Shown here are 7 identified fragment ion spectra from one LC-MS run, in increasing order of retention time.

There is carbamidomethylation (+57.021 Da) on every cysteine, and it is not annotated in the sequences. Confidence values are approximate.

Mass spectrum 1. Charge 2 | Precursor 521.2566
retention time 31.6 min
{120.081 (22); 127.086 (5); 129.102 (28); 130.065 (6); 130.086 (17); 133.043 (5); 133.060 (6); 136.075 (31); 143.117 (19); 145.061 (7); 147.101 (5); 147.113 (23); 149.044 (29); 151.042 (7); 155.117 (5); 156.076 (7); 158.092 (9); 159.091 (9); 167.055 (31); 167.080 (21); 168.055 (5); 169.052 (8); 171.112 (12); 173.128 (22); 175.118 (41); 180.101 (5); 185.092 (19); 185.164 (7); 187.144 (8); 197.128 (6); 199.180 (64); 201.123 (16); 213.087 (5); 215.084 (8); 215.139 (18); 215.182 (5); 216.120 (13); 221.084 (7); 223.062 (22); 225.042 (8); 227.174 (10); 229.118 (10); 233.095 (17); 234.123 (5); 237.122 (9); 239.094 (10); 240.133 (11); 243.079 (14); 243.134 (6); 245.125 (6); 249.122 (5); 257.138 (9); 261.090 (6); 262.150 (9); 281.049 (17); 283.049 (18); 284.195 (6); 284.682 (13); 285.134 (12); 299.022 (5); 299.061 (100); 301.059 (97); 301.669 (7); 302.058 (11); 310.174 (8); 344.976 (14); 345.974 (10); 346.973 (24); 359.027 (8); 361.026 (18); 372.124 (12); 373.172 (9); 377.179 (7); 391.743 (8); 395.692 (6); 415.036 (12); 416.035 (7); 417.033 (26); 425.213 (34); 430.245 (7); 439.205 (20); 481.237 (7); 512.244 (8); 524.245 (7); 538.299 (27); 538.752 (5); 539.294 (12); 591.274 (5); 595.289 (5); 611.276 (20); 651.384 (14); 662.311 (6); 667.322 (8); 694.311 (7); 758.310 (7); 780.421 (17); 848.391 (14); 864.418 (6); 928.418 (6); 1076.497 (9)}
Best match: LGLM(+15.99)SFSDR, 90%
Elemental formula: C44H72N12O15S
Mass error: +2.5 ppm
Cleavages seen: 7 of 8
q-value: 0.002
Peaks accounted for:
y1: 175.118
y3: 377.179
y4: 524.245
y5: 611.276
y6: 758.310
y8: 928.418
b2: 171.112
b3: 284.195
y1-17: 158.092
y6-64: 694.311
y8-64: 864.418
a2: 143.117
precursor-18^2: 512.244
Imm-F: 120.081

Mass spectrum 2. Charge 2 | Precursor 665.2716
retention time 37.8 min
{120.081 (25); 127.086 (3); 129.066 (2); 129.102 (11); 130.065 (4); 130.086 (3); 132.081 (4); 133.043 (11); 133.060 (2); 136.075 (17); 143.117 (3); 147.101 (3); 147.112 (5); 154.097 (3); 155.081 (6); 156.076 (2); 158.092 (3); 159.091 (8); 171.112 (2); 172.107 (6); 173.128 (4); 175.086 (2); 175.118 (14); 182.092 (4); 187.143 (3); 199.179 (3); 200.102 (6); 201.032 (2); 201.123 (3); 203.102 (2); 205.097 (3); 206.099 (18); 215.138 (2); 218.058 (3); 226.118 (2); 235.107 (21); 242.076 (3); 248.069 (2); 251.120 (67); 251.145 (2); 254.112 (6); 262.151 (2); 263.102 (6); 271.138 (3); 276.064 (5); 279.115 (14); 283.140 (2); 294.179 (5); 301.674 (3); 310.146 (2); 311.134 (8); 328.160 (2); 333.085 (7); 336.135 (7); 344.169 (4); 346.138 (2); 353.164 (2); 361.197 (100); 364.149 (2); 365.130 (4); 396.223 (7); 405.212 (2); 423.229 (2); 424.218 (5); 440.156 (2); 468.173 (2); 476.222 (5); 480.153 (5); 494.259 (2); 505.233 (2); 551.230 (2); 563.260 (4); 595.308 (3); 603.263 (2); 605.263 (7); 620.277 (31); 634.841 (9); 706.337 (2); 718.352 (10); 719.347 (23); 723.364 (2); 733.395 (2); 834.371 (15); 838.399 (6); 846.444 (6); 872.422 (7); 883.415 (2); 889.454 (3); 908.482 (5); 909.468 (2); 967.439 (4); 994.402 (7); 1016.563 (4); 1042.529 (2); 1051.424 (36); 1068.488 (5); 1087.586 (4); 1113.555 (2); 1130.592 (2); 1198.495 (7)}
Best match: MFGCDVGSDWR, 99%
Elemental formula: C56H80N16O18S2
Mass error: +0.6 ppm
Cleavages seen: 10 of 10
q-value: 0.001
Peaks accounted for:
y1: 175.118
y2: 361.197
y3: 476.222
y4: 563.260
y5: 620.277
y6: 719.347
y7: 834.371
y8: 994.402
y9: 1051.424
y10: 1198.495
b2: 279.115
b3: 336.135
y1-17: 158.092
y2-17: 344.169
a2: 251.120
internal FG: 205.097
internal GC: 218.058
internal CD-28: 248.069
internal CD: 276.064
internal GCD: 333.085
internal FGC: 365.130
internal FGCD: 480.153
Imm-F: 120.081
Imm-C(cam): 133.043
Imm-W: 159.091

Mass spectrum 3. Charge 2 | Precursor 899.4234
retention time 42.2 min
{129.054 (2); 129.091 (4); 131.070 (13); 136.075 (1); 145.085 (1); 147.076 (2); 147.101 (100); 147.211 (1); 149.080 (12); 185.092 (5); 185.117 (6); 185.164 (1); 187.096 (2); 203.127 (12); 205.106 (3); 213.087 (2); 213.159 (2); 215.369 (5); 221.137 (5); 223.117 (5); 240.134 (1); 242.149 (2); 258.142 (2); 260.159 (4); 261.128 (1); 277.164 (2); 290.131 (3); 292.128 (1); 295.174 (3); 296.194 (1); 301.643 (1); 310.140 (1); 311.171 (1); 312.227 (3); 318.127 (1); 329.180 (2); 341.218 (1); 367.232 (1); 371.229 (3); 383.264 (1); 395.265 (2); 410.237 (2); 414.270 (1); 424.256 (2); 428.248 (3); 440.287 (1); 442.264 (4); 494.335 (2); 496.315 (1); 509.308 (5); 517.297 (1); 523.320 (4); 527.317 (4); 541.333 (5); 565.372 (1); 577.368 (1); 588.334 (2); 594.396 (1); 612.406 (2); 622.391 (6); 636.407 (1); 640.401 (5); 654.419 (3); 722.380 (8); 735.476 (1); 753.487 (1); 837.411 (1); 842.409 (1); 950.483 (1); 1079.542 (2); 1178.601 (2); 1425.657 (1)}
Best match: DPPYM(+15.99)VELDPVTSYR, 90%
Elemental formula: C80H120N18O27S
Mass error: +1.7 ppm
Cleavages seen: 7 of 14
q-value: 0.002
Peaks accounted for:
y6: 722.380
y7: 837.411
y8: 950.483
y9: 1079.542
y10: 1178.601
b2: 213.087
b3: 310.140
b3-18: 292.128
a2: 185.092
Imm-Y: 136.075

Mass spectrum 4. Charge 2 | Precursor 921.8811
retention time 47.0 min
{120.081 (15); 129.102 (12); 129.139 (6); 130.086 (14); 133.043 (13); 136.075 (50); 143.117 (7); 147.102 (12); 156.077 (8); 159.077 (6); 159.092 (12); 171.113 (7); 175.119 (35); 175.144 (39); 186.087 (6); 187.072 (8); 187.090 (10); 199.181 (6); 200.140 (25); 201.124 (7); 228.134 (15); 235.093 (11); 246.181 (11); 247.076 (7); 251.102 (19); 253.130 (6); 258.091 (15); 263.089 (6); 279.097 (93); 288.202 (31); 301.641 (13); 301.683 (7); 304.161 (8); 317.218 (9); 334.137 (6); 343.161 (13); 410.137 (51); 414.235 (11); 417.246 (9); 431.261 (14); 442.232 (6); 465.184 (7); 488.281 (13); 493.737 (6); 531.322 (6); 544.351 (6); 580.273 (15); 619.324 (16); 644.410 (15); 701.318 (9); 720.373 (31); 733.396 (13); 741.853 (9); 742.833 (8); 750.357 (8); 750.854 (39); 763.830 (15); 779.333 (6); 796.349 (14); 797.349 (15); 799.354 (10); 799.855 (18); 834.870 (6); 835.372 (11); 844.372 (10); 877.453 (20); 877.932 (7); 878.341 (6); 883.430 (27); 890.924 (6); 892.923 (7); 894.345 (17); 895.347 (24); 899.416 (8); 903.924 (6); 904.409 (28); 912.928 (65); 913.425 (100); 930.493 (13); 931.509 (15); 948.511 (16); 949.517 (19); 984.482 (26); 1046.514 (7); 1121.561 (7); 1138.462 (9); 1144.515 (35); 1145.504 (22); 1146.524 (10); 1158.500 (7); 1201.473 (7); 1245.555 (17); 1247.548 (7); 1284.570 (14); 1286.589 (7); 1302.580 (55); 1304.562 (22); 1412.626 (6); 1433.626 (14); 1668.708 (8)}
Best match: YDMMGTCTYTMAELR, 99%
Elemental formula: C76H119N19O26S4
Mass error: +1.1 ppm
Cleavages seen: 13 of 14
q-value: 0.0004
Peaks accounted for:
y1: 175.119
y2: 288.202
y3: 417.246
y4: 488.281
y5: 619.324
y6: 720.373
y7: 883.430
y8: 984.482
y9: 1144.515
y10: 1245.555
y11: 1302.580
y12: 1433.626
b2: 279.097
b3: 410.137
y11-18: 1284.570
a2: 251.102
Imm-C(cam): 133.043
Imm-Y: 136.075

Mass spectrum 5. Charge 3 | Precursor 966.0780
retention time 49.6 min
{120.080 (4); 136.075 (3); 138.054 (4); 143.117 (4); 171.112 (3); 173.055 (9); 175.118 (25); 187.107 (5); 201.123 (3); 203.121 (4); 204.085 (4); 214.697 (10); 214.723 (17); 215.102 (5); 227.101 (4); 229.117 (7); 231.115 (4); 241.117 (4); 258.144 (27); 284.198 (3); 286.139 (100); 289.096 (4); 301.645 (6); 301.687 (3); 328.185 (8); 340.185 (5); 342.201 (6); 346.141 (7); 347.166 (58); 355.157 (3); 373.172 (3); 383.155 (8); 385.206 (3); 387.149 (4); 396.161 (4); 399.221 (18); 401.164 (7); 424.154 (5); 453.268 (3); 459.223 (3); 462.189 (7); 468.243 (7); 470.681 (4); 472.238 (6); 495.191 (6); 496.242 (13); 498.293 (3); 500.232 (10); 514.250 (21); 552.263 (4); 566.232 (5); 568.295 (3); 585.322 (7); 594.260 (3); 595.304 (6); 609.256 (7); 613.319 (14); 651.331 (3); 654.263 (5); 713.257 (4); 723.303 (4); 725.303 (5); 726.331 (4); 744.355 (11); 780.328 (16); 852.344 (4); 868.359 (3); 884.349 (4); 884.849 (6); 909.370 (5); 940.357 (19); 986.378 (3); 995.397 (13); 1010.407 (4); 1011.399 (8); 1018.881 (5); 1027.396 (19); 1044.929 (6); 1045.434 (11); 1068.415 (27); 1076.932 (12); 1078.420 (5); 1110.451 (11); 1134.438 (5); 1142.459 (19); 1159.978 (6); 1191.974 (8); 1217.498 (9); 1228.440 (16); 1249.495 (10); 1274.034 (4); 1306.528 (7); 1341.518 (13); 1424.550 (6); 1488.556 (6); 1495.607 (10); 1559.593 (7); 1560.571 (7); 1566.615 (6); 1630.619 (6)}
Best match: DGLLDVMVGDNHAAM(+15.99)LCGACGNFDGDR, 99%
Elemental formula: C116H182N36O43S4
Mass error: +2.7 ppm
Cleavages seen: 22 of 26
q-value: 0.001
Peaks accounted for:
y1: 175.118
y3: 347.166
y4: 462.189
y5: 609.256
y6: 723.303
y7: 780.328
y8: 940.357
y8^2: 470.681
y9: 1011.399
y10: 1068.415
y11: 1228.440
y12: 1341.518
y13: 1488.556
y14: 1559.593
y15: 1630.619
y16^2: 884.349
y19^2: 1027.396
y20^2: 1076.932
y21^2: 1142.459
y22^2: 1191.974
y23^2: 1249.495
b2: 173.055
b3: 286.139
b4: 399.221
b5: 514.250
b6: 613.319
b7: 744.355
y14-64: 1495.607
y19-64^2: 995.397
y19-17^2: 1018.881
y20-64^2: 1044.929
y21-64^2: 1110.451
y22-64^2: 1159.978
y23-64^2: 1217.498
b5-18: 496.242
b6-18: 595.304
a3: 258.144
a6: 585.322
internal GL-28: 143.117
internal GL: 171.112
internal DV-28: 187.107
internal LD-28: 201.123
internal VM-28: 203.121
internal DV: 215.102
internal LD: 229.117
internal VM: 231.115
internal GLL: 284.198
internal CGA: 289.096
internal LDV: 328.185
internal LLD: 342.201
internal DVM: 346.141
internal GDNH: 424.154
internal LDVM: 459.223
Imm-F: 120.080
y16^2 13C: 884.849
y20-64^2 13C: 1045.434

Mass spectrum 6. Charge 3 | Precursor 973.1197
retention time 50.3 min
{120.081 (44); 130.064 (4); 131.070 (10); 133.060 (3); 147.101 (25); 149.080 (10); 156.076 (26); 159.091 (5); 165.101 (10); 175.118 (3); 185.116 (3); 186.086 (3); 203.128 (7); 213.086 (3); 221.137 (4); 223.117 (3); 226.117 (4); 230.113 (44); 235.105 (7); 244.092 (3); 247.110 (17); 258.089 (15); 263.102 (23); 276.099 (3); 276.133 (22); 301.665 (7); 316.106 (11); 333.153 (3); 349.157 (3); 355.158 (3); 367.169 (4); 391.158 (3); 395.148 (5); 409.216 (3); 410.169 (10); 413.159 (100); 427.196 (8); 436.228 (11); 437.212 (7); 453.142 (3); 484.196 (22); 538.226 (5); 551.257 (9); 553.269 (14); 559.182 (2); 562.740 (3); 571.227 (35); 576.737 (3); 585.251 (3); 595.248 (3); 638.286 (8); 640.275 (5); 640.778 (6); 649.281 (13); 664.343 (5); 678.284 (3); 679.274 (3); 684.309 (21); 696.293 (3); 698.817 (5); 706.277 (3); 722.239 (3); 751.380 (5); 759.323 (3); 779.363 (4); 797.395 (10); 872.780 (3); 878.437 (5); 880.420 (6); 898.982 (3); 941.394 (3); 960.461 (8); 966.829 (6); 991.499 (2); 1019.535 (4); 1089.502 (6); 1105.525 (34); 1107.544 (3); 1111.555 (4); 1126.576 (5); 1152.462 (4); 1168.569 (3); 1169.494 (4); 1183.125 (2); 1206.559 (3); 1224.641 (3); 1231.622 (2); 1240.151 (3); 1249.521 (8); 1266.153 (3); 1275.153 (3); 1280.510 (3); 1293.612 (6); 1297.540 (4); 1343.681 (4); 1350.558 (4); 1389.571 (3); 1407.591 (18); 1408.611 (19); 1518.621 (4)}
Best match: QDLPHGYDGWQVLDSTPQEISDGGFR, 99%
Elemental formula: C128H185N35O44
Mass error: +2.0 ppm
Cleavages seen: 14 of 25
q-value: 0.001
Peaks accounted for:
y1: 175.118
y4: 436.228
y5: 551.257
y5^2: 276.133
y6: 638.286
y7: 751.380
y8: 880.420
y10: 1105.525
y10^2: 553.269
y11: 1206.559
y12: 1293.612
y13: 1408.611
b2: 244.092
b10: 1169.494
b10^2: 585.251
b11: 1297.540
b11^2: 649.281
b12^2: 698.817
b10-17: 1152.462
b10-17^2: 576.737
b11-17: 1280.510
b11-18^2: 640.275
b11-17^2: 640.778
internal PQE: 355.158
Imm-F: 120.081
Imm-W: 159.091

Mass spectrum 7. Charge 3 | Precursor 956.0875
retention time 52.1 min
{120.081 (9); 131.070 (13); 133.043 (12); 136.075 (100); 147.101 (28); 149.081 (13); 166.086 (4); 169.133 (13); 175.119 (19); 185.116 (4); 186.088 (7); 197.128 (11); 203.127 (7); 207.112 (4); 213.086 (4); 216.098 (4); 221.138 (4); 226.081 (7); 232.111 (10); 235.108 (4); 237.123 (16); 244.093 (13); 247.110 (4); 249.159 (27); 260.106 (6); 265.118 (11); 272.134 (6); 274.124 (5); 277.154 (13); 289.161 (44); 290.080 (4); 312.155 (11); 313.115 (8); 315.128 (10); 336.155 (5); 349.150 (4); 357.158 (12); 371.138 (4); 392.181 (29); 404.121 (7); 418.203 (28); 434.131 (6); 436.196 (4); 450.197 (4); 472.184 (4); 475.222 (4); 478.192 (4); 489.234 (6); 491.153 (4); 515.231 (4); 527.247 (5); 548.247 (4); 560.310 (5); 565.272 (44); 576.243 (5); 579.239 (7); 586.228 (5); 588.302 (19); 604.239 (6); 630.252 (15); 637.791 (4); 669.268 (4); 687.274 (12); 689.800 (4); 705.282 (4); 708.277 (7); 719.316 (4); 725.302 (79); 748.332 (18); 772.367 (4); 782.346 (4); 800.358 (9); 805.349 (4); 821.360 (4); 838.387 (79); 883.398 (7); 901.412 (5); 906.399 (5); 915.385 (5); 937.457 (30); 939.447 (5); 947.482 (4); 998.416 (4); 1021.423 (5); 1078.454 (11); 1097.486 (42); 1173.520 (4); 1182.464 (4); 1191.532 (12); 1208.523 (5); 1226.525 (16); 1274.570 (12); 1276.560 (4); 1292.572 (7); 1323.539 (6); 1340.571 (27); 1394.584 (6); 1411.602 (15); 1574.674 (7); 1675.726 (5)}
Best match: IYDPVCGTDGITYANECVLCFENR, 99%
Elemental formula: C122H184N32O42S3
Mass error: -0.0 ppm
Cleavages seen: 22 of 23
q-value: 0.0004
Peaks accounted for:
y1: 175.119
y2: 289.161
y3: 418.203
y4: 565.272
y5: 725.302
y6: 838.387
y7: 937.457
y8: 1097.486
y9: 1226.525
y10: 1340.571
y11: 1411.602
y12: 1574.674
y13: 1675.726
b2: 277.154
b3: 392.181
b4: 489.234
b5: 588.302
b6: 748.332
b7: 805.349
b8: 906.399
b9: 1021.423
b10: 1078.454
b11: 1191.532
b12: 1292.572
y2-17: 272.134
y4-17: 548.247
y5-17: 708.277
y6-17: 821.360
y9-18: 1208.523
y10-17: 1323.539
y11-17: 1394.584
b11-18: 1173.520
b12-18: 1274.570
a2: 249.159
a5: 560.310
internal PV-28: 169.133
internal AN: 186.088
internal PV: 197.128
internal YA-28: 207.112
internal DP: 213.086
internal NE-28: 216.098
internal NE-18: 226.081
internal VC-28: 232.111
internal YA: 235.108
internal TY-28: 237.123
internal NE: 244.093
internal TY-18: 247.110
internal VC: 260.106
internal TY: 265.118
internal EC: 290.080
internal DPV: 312.155
internal ANE: 315.128
internal TYA: 336.155
internal YAN: 349.150
internal PVC: 357.158
internal NEC: 404.121
internal CGTD: 434.131
internal TYAN: 450.197
internal DPVC: 472.184
internal YANE: 478.192
internal PVCGT: 515.231
internal PVCGTD: 630.252
Imm-F: 120.081
Imm-C(cam): 133.043
Imm-Y: 136.075

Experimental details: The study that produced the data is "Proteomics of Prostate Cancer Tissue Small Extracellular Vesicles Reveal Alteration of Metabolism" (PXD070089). The sample was sourced from Mus musculus. sEVs isolated by ultracentrifugation with an iodixanol cushion; urea lysis, reduction and alkylation, acetone precipitation, trypsin digestion, C18 desalting; label-free LC-MS/MS on a Q Exactive HF. Recorded for this sample: material: prostate tissue small extracellular vesicles; extract: ultracentrifugation with iodixanol density cushion. Digestion: trypsin. Peptides were fragmented with HCD and the spectra were recorded on Q Exactive HF.